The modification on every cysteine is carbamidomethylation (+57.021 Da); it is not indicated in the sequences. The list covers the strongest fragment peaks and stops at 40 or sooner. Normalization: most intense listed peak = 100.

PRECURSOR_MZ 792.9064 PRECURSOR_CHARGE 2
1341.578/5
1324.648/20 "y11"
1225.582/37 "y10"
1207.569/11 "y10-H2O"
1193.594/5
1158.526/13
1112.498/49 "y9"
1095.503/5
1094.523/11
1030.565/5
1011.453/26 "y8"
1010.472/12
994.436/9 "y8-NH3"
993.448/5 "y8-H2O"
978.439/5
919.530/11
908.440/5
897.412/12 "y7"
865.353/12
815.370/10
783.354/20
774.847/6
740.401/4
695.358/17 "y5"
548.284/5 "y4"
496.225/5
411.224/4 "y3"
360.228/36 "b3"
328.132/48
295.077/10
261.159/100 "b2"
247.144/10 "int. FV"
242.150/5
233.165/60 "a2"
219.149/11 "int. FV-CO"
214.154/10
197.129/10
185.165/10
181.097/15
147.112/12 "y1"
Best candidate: IFVLTNSDFHYTK - 99%
Modified residues: none; Formula: C75H109N17O21; Measured neutral mass: 1583.798 Da

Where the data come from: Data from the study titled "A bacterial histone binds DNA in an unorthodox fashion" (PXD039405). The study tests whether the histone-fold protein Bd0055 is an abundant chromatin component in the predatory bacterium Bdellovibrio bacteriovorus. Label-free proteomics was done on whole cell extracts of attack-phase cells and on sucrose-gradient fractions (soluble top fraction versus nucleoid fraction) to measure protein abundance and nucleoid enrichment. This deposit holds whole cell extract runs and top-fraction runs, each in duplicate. Conditions of this sample: organism: Bdellovibrio bacteriovorus; material: cells; extract: whole cell extract; method: Q Exactive, HCD, 120 min gradient. Digest: trypsin. For these spectra the fragmentation method was HCD.